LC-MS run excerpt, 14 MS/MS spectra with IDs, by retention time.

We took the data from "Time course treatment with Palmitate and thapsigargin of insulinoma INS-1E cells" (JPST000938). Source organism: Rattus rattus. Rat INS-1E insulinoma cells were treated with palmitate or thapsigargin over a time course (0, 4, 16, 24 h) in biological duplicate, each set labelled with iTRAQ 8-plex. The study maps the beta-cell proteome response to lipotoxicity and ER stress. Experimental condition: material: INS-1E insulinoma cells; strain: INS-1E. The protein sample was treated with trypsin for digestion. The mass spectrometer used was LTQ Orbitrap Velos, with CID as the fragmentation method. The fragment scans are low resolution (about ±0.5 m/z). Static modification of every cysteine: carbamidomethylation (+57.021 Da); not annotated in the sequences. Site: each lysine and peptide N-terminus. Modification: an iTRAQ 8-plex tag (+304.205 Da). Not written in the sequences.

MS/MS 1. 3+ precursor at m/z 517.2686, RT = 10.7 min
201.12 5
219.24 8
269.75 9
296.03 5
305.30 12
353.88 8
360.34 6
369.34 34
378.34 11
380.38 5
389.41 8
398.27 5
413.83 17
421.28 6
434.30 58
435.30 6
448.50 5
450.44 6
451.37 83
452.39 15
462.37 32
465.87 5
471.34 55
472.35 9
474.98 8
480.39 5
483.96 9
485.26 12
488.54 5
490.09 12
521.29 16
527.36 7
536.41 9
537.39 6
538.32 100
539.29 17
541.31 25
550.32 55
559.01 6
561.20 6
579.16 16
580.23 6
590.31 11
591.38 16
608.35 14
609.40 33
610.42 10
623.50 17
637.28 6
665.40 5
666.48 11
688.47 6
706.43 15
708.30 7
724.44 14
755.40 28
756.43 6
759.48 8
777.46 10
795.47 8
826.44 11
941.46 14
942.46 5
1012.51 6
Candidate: ESSM[Oxidation]ADASK
Probability correct: 0.99
Modifications: oxidation on M4 | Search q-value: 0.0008
Assigned peaks: [(269.75, "y2^2+"), (305.30, "y3^2+"), (369.34, "b4-18^2+"), (378.34, "b4^2+"), (389.41, "y5-18^2+"), (398.27, "y5^2+"), (413.83, "b5^2+"), (434.30, "b1"), (435.30, "b1 13C"), (451.37, "y1"), (452.39, "y1 13C"), (462.37, "b6-18^2+"), (471.34, "b6^2+"), (521.29, "b2"), (538.32, "y2"), (539.29, "y2 13C"), (541.31, "b8-18^2+"), (550.32, "b8^2+"), (559.01, "y8^2+"), (590.31, "b3-18"), (591.38, "y3-18"), (608.35, "b3"), (609.40, "y3"), (610.42, "y3 13C"), (706.43, "y4-18"), (724.44, "y4"), (755.40, "b4"), (756.43, "b4 13C"), (777.46, "y5-18"), (795.47, "y5"), (826.44, "b5"), (941.46, "b6"), (1012.51, "b7")]

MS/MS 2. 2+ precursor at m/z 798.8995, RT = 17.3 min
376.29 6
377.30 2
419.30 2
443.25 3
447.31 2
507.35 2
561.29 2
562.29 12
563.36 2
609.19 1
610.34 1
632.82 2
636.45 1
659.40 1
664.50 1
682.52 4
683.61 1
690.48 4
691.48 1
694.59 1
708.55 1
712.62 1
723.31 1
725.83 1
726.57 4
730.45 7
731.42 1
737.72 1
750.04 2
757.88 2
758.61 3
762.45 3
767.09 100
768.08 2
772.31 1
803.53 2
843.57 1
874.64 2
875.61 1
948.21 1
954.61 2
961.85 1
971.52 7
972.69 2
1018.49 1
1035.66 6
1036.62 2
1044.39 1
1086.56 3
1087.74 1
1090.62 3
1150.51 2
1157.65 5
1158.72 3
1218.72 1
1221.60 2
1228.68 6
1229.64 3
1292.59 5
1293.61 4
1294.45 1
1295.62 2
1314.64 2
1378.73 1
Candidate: AADQIASEQGM[Oxidation]R
Probability correct: 0.90
Modifications: oxidation on M11 | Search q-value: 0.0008
Assigned peaks: [(376.29, "b1"), (377.30, "b1 13C"), (507.35, "y4"), (562.29, "b3"), (563.36, "b3 13C"), (690.48, "b4"), (691.48, "b4 13C"), (874.64, "b6"), (875.61, "b6 13C"), (1035.66, "y9"), (1036.62, "y9 13C"), (1090.62, "b8"), (1221.60, "y11")]

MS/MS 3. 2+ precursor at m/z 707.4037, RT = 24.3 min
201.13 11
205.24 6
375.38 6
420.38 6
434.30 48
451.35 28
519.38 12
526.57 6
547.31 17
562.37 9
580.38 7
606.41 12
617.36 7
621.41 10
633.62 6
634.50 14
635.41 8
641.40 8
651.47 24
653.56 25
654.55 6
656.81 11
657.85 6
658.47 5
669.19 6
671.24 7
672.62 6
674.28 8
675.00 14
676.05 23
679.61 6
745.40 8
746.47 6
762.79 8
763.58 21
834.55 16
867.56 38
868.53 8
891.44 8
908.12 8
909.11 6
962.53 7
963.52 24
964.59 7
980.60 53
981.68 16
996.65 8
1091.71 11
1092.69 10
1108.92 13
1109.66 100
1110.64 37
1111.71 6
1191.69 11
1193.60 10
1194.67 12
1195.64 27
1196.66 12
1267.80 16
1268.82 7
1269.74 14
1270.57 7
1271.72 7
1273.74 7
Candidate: ELSEAEK
Probability correct: 0.98
Modifications: only the fixed ones | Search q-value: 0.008
Assigned peaks: [(434.30, "b1"), (451.35, "y1"), (519.38, "a2"), (547.31, "b2"), (562.37, "y2-18"), (580.38, "y2"), (606.41, "a3"), (617.36, "b3-17"), (634.50, "b3"), (651.47, "y3"), (745.40, "b4-18"), (834.55, "b5"), (867.56, "y5"), (868.53, "y5 13C"), (962.53, "y6-18"), (963.52, "b6"), (964.59, "b6 13C"), (980.60, "y6"), (981.68, "y6 13C")]

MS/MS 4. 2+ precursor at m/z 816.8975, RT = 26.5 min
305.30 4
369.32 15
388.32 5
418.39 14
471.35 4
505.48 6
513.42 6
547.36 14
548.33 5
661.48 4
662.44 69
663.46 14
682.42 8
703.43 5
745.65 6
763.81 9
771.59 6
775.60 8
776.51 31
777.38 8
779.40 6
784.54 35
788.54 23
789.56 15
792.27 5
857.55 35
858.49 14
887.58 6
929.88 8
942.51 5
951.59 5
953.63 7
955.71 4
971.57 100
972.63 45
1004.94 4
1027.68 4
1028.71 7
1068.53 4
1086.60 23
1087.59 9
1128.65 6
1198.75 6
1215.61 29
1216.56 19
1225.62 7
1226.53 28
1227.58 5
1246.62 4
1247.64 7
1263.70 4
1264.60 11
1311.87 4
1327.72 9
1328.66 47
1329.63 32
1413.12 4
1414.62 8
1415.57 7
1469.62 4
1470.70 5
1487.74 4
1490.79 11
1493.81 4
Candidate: LEDNPCSGSPPR
Probability correct: 0.99
Modifications: only the fixed ones | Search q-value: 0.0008
Assigned peaks: [(369.32, "y3"), (418.39, "b1"), (513.42, "y5"), (547.36, "b2"), (548.33, "b2 13C"), (662.44, "b3"), (663.46, "b3 13C"), (776.51, "b4"), (777.38, "b4 13C"), (857.55, "y8"), (858.49, "y8 13C"), (953.63, "y9-18"), (971.57, "y9"), (972.63, "y9 13C"), (1068.53, "y10-18"), (1086.60, "y10"), (1087.59, "y10 13C"), (1215.61, "y11"), (1216.56, "y11 13C"), (1246.62, "b9-18"), (1247.64, "b9-17"), (1264.60, "b9")]

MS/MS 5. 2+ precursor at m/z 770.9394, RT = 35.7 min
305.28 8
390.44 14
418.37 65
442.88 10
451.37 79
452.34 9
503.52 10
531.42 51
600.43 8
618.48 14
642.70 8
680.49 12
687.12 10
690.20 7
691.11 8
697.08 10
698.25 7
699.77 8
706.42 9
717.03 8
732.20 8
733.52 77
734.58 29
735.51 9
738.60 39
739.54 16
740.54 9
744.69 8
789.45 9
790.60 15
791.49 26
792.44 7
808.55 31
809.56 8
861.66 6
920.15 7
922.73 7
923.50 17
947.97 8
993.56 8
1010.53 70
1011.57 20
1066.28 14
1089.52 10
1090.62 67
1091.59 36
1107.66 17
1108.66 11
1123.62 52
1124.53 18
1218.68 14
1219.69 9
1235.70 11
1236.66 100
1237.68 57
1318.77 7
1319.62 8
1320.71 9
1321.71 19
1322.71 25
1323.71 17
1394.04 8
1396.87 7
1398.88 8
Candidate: LISDQNDK
Probability correct: 0.99
Modifications: only the fixed ones | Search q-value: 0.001
Assigned peaks: [(390.44, "a1"), (418.37, "b1"), (451.37, "y1"), (452.34, "y1 13C"), (503.52, "a2"), (531.42, "b2"), (600.43, "b3-18"), (618.48, "b3"), (680.49, "y3"), (733.52, "b4"), (734.58, "b4 13C"), (791.49, "y4-17"), (792.44, "y4-17 13C"), (808.55, "y4"), (809.56, "y4 13C"), (861.66, "b5"), (923.50, "y5"), (993.56, "y6-17"), (1010.53, "y6"), (1011.57, "y6 13C"), (1090.62, "b7"), (1091.59, "b7 13C"), (1123.62, "y7"), (1124.53, "y7 13C")]

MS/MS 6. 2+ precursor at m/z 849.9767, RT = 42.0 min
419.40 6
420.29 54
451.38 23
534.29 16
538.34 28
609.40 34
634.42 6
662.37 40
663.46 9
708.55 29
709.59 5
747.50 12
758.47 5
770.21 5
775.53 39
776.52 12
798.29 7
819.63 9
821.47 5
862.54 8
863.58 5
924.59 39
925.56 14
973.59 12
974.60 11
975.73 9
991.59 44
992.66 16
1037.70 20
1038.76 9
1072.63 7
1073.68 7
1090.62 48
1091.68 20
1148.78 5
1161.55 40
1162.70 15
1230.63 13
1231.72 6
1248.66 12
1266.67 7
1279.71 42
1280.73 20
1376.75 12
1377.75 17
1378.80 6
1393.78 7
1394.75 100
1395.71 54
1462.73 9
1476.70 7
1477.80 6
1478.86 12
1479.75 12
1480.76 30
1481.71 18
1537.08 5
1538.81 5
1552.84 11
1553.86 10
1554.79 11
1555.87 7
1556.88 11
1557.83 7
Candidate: DNQLSEVASK
Probability correct: 0.99
Modifications: only the fixed ones | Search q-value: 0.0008
Assigned peaks: [(419.40, "y5^2+"), (420.29, "b1"), (451.38, "y1"), (534.29, "b2"), (538.34, "y2"), (609.40, "y3"), (634.42, "a3"), (662.37, "b3"), (663.46, "b3 13C"), (708.55, "y4"), (709.59, "y4 13C"), (747.50, "a4"), (758.47, "b4-17"), (775.53, "b4"), (776.52, "b4 13C"), (819.63, "y5-18"), (862.54, "b5"), (863.58, "b5 13C"), (924.59, "y6"), (925.56, "y6 13C"), (973.59, "b6-18"), (991.59, "b6"), (992.66, "b6 13C"), (1037.70, "y7"), (1038.76, "y7 13C"), (1072.63, "b7-18"), (1090.62, "b7"), (1091.68, "b7 13C"), (1148.78, "y8-17"), (1161.55, "b8"), (1162.70, "b8 13C"), (1230.63, "b9-18"), (1248.66, "b9"), (1279.71, "y9"), (1280.73, "y9 13C")]

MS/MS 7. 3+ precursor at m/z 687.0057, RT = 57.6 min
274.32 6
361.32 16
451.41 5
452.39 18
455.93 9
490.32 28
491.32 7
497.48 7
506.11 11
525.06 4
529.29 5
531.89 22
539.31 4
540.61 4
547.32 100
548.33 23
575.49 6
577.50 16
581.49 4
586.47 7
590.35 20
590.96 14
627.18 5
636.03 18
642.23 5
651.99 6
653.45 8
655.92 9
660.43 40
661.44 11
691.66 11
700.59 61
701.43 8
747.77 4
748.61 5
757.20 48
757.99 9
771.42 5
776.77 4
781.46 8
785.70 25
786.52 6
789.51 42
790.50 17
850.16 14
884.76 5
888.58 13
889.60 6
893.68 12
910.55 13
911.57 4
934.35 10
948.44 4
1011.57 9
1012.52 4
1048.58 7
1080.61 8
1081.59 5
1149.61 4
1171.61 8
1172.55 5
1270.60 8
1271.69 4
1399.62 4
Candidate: FSNQETCVEIGESVR
Probability correct: 0.99
Modifications: only the fixed ones | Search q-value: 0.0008
Assigned peaks: [(274.32, "y2"), (361.32, "y3"), (452.39, "b1"), (455.93, "b5^2+"), (490.32, "y4"), (491.32, "y4 13C"), (525.06, "y9^2+"), (529.29, "y5-18"), (539.31, "b2"), (547.32, "y5"), (548.33, "y5 13C"), (575.49, "y10^2+"), (577.50, "b7-18^2+"), (586.47, "b7^2+"), (636.03, "b8^2+"), (653.45, "b3"), (660.43, "y6"), (661.44, "y6 13C"), (691.66, "b9-18^2+"), (700.59, "b9^2+"), (757.20, "b10^2+"), (781.46, "b4"), (785.70, "b11^2+"), (789.51, "y7"), (790.50, "y7 13C"), (850.16, "b12^2+"), (888.58, "y8"), (889.60, "y8 13C"), (893.68, "b13^2+"), (910.55, "b5"), (911.57, "b5 13C"), (1011.57, "b6"), (1012.52, "b6 13C"), (1048.58, "y9"), (1149.61, "y10"), (1171.61, "b7"), (1172.55, "b7 13C"), (1270.60, "b8"), (1271.69, "b8 13C"), (1399.62, "b9")]

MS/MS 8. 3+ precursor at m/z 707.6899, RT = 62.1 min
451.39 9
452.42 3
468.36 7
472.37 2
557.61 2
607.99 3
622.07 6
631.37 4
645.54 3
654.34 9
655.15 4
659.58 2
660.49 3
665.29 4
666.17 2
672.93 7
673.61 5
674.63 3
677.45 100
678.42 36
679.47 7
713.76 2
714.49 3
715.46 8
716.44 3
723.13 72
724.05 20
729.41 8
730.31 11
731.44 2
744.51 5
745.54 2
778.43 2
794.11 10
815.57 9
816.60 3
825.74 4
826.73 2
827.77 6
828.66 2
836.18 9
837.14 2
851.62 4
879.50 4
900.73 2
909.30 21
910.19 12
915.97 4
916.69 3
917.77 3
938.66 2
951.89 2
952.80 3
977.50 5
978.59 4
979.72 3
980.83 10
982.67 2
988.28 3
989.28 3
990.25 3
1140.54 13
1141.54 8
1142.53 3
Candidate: YFDRINESDPEYLR
Probability correct: 0.98
Modifications: only the fixed ones | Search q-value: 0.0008
Assigned peaks: [(451.39, "y3"), (452.42, "y3 13C"), (468.36, "b1"), (677.45, "y5"), (678.42, "y5 13C"), (723.13, "b9^2+"), (730.31, "b3"), (731.44, "b3 13C"), (836.18, "b11^2+"), (879.50, "y7")]

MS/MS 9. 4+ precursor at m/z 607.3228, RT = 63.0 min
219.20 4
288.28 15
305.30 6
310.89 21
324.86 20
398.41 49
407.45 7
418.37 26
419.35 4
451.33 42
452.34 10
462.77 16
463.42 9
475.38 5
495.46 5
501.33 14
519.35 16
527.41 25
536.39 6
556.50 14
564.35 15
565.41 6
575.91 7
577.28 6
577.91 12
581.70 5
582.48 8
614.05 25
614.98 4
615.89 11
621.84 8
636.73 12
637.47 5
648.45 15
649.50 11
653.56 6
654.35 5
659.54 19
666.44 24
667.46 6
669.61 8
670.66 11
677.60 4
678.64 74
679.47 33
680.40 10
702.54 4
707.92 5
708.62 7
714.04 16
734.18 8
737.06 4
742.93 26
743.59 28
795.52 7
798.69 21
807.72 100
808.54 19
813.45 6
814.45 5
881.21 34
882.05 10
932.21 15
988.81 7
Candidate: LTFM[Oxidation]EEEDKDLYIR
Probability correct: 0.99
Modifications: oxidation on M4 | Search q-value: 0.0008
Assigned peaks: [(288.28, "y2"), (418.37, "b1"), (419.35, "b1 13C"), (451.33, "y3"), (452.34, "y3 13C"), (501.33, "b2-18"), (519.35, "b2"), (556.50, "y6^2+"), (564.35, "y4"), (565.41, "y4 13C"), (614.05, "y7^2+"), (636.73, "y12^3+"), (648.45, "b3-18"), (666.44, "b3"), (667.46, "b3 13C"), (669.61, "y8-18^2+"), (670.66, "y13^3+"), (678.64, "y8^2+"), (679.47, "y5"), (680.40, "y5 13C"), (742.93, "y9^2+"), (795.52, "b4-18"), (807.72, "y10^2+"), (813.45, "b4"), (881.21, "y11^2+"), (932.21, "b10^2+"), (988.81, "b11^2+")]

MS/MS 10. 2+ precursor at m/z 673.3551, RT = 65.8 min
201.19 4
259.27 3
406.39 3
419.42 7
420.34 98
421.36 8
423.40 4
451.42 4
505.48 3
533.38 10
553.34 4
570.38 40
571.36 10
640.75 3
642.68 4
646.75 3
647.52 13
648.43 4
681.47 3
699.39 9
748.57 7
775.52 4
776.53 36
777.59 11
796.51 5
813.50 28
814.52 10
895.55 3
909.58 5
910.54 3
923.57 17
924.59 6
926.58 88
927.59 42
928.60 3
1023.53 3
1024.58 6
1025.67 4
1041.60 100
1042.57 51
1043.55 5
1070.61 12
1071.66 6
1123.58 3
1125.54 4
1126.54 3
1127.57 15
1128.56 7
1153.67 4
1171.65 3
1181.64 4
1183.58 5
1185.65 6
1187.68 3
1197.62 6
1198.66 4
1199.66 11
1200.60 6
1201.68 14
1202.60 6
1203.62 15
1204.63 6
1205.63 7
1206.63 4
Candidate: DINEFFTR
Probability correct: 0.99
Modifications: only the fixed ones | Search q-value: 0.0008
Assigned peaks: [(259.27, "y2-17"), (406.39, "y3-17"), (420.34, "b1"), (421.36, "b1 13C"), (423.40, "y3"), (505.48, "a2"), (533.38, "b2"), (553.34, "y4-17"), (570.38, "y4"), (571.36, "y4 13C"), (647.52, "b3"), (648.43, "b3 13C"), (681.47, "y5-18"), (699.39, "y5"), (776.53, "b4"), (777.59, "b4 13C"), (796.51, "y6-17"), (813.50, "y6"), (814.52, "y6 13C"), (895.55, "a5"), (909.58, "y7-17"), (910.54, "y7-17 13C"), (923.57, "b5"), (924.59, "b5 13C"), (926.58, "y7"), (927.59, "y7 13C"), (1070.61, "b6"), (1071.66, "b6 13C"), (1153.67, "b7-18"), (1171.65, "b7")]

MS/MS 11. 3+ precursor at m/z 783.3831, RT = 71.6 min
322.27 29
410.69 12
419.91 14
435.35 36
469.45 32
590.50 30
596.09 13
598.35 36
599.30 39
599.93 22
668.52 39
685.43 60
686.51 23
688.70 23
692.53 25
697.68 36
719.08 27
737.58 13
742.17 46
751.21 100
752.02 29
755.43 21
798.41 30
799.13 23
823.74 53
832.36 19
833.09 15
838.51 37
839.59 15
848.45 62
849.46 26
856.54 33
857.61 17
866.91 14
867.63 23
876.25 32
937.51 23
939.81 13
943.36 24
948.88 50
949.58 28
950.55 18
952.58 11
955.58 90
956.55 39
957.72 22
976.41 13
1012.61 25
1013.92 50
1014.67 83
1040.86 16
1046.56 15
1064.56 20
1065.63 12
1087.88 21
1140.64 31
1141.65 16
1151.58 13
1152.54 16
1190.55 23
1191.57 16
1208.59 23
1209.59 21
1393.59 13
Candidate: SFESTVGQGSDTYSYIFR
Probability correct: 0.99
Modifications: only the fixed ones | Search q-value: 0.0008
Assigned peaks: [(322.27, "y2"), (435.35, "y3"), (590.50, "b9-18^2+"), (598.35, "y4"), (599.30, "b9^2+"), (668.52, "b3"), (685.43, "y5"), (686.51, "y5 13C"), (697.68, "y12^2+"), (742.17, "b12-18^2+"), (751.21, "b12^2+"), (755.43, "b4"), (823.74, "b13-18^2+"), (838.51, "b5-18"), (839.59, "b5-18 13C"), (848.45, "y6"), (849.46, "y6 13C"), (856.54, "b5"), (857.61, "b5 13C"), (876.25, "b14^2+"), (937.51, "b6-18"), (949.58, "y7"), (950.55, "y7 13C"), (955.58, "b6"), (956.55, "b6 13C"), (1012.61, "b7"), (1013.92, "b16^2+"), (1046.56, "y8-18"), (1064.56, "y8"), (1065.63, "y8 13C"), (1087.88, "b17^2+"), (1140.64, "b8"), (1141.65, "b8 13C"), (1151.58, "y9"), (1208.59, "y10"), (1209.59, "y10 13C"), (1393.59, "y12")]

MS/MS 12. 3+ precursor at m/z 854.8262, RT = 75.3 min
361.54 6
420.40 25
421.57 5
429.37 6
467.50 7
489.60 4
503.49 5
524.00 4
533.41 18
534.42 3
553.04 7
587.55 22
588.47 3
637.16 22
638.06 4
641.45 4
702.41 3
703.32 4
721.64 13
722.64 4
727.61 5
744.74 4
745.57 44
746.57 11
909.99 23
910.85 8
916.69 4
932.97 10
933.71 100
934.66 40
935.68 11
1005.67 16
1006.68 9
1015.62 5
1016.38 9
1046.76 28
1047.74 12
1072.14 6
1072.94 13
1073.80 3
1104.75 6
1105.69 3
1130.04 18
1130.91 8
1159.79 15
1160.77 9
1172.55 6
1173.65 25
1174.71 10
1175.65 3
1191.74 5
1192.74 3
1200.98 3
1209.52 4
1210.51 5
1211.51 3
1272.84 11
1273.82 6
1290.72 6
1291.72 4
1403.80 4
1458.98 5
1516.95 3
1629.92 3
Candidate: DLPDPYVSVLLLPDKNR
Probability correct: 0.99
Modifications: only the fixed ones | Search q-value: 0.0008
Assigned peaks: [(361.54, "y3^2+"), (420.40, "b1"), (421.57, "b1 13C"), (467.50, "y5^2+"), (524.00, "y6^2+"), (533.41, "b2"), (534.42, "b2 13C"), (587.55, "b8-18^2+"), (637.16, "y8^2+ or b9-18^2+"), (721.64, "y3"), (722.64, "y3 13C"), (727.61, "b4-18"), (745.57, "b4"), (746.57, "b4 13C"), (909.99, "y13^2+"), (916.69, "y5-17"), (933.71, "y5"), (934.66, "y5 13C"), (1005.67, "b6"), (1006.68, "b6 13C"), (1015.62, "y15^2+"), (1046.76, "y6"), (1047.74, "y6 13C"), (1104.75, "b7"), (1105.69, "b7 13C"), (1159.79, "y7"), (1160.77, "y7 13C"), (1173.65, "b8-18"), (1174.71, "b8-18 13C"), (1191.74, "b8"), (1192.74, "b8 13C"), (1272.84, "y8 or b9-18"), (1290.72, "b9"), (1291.72, "b9 13C"), (1403.80, "b10"), (1458.98, "y10"), (1516.95, "b11")]

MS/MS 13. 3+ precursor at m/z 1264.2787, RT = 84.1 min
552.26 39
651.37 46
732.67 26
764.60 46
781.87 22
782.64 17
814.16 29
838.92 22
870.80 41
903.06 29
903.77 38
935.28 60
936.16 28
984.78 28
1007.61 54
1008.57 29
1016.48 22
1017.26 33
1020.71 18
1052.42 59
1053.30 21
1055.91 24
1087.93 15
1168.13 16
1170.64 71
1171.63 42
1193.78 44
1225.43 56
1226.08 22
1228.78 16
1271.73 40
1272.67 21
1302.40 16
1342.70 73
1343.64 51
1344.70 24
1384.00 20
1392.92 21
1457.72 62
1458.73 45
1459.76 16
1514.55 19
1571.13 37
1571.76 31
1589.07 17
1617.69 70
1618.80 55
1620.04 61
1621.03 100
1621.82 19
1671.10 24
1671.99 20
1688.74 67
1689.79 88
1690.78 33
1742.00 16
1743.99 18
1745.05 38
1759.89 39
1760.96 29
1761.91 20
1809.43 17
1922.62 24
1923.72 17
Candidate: M[Oxidation]M[Oxidation]KGEFYVIEYAACDATYNEIVTFER
Probability correct: 0.99
Modifications: oxidation on M1 and oxidation on M2 | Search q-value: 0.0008
Assigned peaks: [(552.26, "y4"), (651.37, "y5"), (764.60, "y6 or b7^2+"), (814.16, "b8^2+"), (870.80, "b9^2+"), (935.28, "b10^2+"), (1007.61, "y8"), (1008.57, "y8 13C"), (1016.48, "b11^2+"), (1052.42, "b12^2+"), (1087.93, "b13^2+"), (1170.64, "y9"), (1171.63, "y9 13C"), (1225.43, "b15^2+"), (1271.73, "y10"), (1272.67, "y10 13C"), (1302.40, "b17-18^2+"), (1342.70, "y11"), (1343.64, "y11 13C"), (1392.92, "b18^2+"), (1457.72, "y12"), (1458.73, "y12 13C"), (1514.55, "b20^2+"), (1571.13, "b21^2+"), (1617.69, "y13"), (1618.80, "y13 13C"), (1671.10, "b23^2+"), (1688.74, "y14"), (1759.89, "y15"), (1760.96, "y15 13C")]

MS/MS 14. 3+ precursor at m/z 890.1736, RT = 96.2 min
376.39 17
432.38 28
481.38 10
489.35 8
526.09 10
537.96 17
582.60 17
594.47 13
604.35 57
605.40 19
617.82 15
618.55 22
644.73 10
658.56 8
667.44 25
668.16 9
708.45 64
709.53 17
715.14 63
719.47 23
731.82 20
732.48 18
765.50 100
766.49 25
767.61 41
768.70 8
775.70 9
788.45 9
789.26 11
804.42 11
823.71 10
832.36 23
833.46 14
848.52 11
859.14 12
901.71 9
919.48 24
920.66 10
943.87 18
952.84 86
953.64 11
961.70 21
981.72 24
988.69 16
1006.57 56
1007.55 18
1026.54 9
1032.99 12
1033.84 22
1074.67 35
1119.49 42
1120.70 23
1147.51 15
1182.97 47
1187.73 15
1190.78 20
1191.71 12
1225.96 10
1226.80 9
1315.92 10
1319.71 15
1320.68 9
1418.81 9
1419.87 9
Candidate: DVTEVLILQLFSQIGPCK
Probability correct: 0.90
Modifications: only the fixed ones | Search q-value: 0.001
Assigned peaks: [(658.56, "b9^2+"), (708.45, "y3"), (709.53, "y3 13C"), (715.14, "b10^2+"), (765.50, "y4"), (766.49, "y4 13C"), (788.45, "b11^2+"), (832.36, "b12^2+"), (848.52, "b5"), (952.84, "b14^2+"), (961.70, "b6"), (1006.57, "y6"), (1007.55, "y6 13C"), (1074.67, "b7"), (1187.73, "b8"), (1315.92, "b9")]